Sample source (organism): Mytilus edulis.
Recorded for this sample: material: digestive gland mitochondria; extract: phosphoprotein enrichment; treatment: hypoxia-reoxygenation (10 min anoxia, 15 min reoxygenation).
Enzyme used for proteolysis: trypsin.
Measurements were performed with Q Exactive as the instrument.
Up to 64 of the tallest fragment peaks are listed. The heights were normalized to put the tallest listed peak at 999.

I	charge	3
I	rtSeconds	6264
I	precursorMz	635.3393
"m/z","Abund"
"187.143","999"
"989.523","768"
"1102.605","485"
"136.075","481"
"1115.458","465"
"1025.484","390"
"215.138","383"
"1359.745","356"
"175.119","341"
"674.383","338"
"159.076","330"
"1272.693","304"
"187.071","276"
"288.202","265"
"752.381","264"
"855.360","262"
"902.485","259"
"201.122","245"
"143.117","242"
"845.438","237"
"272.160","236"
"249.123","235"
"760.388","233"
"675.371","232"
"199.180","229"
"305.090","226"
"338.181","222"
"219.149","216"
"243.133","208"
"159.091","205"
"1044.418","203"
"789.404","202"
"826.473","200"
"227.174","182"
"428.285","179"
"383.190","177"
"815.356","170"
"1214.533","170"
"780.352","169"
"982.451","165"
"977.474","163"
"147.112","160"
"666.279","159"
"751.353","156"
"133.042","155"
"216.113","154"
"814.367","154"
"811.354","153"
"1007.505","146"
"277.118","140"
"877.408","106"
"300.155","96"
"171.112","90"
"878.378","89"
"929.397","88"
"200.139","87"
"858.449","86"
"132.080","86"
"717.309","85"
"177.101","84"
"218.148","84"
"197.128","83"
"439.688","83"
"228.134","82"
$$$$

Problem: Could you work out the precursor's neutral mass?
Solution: 1902.996 Da, calculated as (m/z − 1.00728) × 3.

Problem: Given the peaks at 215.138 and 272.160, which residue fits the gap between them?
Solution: Peak-to-peak difference 57.022; matches glycine (G), residue mass 57.021.

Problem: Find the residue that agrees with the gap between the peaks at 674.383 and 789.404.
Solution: For a gap of 115.021, the match is aspartate (D), with residue mass 115.027.

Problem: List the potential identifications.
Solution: TLGIC[Carbamidomethyl]SGLLSLDKEELR - very likely

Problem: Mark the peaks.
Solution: imm. C(cam) at 133.04, y1 at 175.12, a2 at 187.14, b2-H2O at 197.13, b2 at 215.14, b3 at 272.16, y2 at 288.20, int(C[Carbamidomethyl]SG) at 305.09, y5 at 674.38, y13++ at 760.39, y6 at 789.40, y15++ at 845.44, y7 at 902.49, y8 at 989.52, y9 at 1102.61, y11 at 1272.69, y12 at 1359.75

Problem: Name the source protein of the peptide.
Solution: MYO6 (MEDL_15580, A0A8S3QYP7), residues 403 to 419.

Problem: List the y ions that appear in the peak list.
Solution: y1, y2, y5, y6, y7, y8, y9, y11, y12, y13 and y15.

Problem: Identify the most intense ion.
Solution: The peak at m/z 187.143 is the ion a2, which here means the first 2 residues (TL), charge 1+, minus CO.